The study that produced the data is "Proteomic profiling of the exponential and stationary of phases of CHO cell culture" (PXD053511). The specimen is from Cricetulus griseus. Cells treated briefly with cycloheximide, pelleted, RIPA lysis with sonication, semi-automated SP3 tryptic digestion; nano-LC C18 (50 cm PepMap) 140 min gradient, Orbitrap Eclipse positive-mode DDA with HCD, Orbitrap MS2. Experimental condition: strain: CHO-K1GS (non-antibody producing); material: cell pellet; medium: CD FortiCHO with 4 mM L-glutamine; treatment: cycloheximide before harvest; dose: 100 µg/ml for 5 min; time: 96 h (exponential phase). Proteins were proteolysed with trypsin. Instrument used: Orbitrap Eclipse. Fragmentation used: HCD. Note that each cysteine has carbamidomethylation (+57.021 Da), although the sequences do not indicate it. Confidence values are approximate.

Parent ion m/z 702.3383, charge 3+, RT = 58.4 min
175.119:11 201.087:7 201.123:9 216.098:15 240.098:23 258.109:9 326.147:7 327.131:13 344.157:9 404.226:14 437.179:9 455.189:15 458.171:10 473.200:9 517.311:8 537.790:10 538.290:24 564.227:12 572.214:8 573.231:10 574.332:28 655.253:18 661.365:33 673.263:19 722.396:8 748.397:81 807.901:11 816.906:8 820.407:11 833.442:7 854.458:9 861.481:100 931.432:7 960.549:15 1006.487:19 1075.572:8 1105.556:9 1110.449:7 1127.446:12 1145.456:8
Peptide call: EQSQPCAENTVLSSGLSAAR (0.99)
Monoisotopic mass: 2103.9855 Da
Bond coverage: 10 of 19
Measured neutral mass: 2103.993 Da
Residues the ladder does not order: E1-Q2, S3-Q4, P5-T10, S17-A19
Peak annotations: 175.119 (y1); 201.087 (internal AE); 201.123 (internal TV); 216.098 (internal QS); 240.098 (b2-H2O); 258.109 (b2); 326.147 (internal QSQ-H2O); 327.131 (b3-H2O); 344.157 (internal QSQ); 404.226 (y4); 455.189 (b4-H2O); 458.171 (internal PCAE); 473.200 (b4); 517.311 (y5); 572.214 (internal PCAEN); 574.332 (y6); 661.365 (y7); 673.263 (internal PCAENT); 748.397 (y8); 807.901 (y16-H2O++); 816.906 (y16++); 861.481 (y9); 960.549 (y10); 1127.446 (b10-H2O); 1145.456 (b10)